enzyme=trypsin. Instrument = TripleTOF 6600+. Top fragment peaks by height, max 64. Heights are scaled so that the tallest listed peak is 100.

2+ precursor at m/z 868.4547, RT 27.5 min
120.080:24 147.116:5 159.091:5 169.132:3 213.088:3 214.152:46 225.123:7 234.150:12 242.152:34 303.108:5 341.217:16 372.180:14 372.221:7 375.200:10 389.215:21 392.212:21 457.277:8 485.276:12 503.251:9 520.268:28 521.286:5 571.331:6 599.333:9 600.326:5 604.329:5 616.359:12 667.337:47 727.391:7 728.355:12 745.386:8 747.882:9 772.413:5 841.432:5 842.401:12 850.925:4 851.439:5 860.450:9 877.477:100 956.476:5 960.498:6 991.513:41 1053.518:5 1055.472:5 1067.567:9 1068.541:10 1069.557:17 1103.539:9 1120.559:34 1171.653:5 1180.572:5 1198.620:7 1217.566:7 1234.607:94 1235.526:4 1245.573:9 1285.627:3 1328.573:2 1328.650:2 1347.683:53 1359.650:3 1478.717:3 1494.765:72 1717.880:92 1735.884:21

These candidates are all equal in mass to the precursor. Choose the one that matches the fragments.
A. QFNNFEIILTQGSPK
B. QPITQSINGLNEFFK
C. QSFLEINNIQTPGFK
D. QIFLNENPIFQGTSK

It is D, QIFLNENPIFQGTSK. Counting the matched b and y ions gives 0 for A, 0 for B, 0 for C and 16 for D.

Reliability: 99%
Peak annotations: {"y8": 877.48, "y11": 1234.61, "y13": 1494.77, "y12": 1347.68, "y6": 667.34, "a2": 214.15, "y9": 991.51, "b2": 242.15, "y10": 1120.56, "y5": 520.27, "F immonium": 120.08, "y4": 392.21, "precursor": 1735.88, "b3": 389.22, "b9": 1069.56, "y2": 234.15, "b4-NH3": 485.28, "b7-NH3": 842.40, "b6-NH3": 728.36, "FLN internal": 375.20, "y8-NH3": 860.45, "y5-NH3": 503.25, "y13^2": 747.88, "y10-NH3": 1103.54, "b6": 745.39, "b2-NH3": 225.12, "b6-H2O": 727.39, "b10-H2O": 1198.62, "y11-NH3": 1217.57, "b7-H2O": 841.43, "b8": 956.48}